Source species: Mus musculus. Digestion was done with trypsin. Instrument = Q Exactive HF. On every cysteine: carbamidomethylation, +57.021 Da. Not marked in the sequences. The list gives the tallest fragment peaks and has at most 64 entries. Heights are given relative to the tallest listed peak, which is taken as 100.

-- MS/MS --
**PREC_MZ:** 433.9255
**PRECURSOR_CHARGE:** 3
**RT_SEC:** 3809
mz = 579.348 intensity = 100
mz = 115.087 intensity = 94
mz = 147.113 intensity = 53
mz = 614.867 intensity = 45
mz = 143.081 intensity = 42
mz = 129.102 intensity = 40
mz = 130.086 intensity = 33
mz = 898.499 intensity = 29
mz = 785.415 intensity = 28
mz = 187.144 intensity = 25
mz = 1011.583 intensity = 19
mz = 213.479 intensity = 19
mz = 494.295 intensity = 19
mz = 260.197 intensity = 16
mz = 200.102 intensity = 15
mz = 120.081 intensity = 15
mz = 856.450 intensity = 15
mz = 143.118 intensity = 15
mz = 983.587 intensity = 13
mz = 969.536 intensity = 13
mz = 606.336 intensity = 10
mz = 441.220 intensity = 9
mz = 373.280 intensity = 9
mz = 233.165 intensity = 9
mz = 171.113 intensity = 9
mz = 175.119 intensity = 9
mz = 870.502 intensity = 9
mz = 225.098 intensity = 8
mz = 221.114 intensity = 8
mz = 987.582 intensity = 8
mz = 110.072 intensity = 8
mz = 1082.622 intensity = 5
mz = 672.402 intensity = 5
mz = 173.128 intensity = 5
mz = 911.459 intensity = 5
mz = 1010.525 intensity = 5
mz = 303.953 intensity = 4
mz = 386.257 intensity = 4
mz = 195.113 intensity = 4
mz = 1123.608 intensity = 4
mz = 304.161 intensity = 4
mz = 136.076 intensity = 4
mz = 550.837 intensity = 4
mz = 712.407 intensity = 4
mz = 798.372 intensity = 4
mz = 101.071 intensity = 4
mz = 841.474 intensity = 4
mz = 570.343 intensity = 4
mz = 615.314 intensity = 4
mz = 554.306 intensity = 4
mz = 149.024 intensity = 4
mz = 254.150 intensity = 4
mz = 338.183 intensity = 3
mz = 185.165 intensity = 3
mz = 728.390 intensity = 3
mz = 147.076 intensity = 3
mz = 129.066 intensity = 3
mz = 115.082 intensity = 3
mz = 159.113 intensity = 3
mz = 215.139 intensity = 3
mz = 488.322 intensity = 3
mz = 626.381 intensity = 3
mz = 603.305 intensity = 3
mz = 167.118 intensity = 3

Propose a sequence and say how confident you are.
AAGLTDRIELLK
Confidence: 0.99
Other candidates: n/a

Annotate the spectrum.
y1 at 147.113; y2 at 260.197; y3 at 373.280; y3 2+ at 187.144; y6 2+ at 386.257; y8 at 987.582; y8 2+ at 494.295; y9 2+ at 550.837; y10 2+ at 579.348; y11 2+ at 614.867; b2 at 143.081; b3 at 200.102; y1-H2O at 129.102; y1-NH3 at 130.086; y10-H2O 2+ at 570.343; a2 at 115.087; internal AG-CO at 101.071; internal AG at 129.066; internal GL-CO at 143.118; internal GL at 171.113; internal LT at 215.139

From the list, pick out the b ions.
b2 and b3.

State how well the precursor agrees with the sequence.
Calculated m/z: 433.9259; error: -0.9 ppm.

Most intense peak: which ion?
At m/z 579.348 the ion is y10 2+, which denotes the last 10 residues (GLTDRIELLK), charge 2+.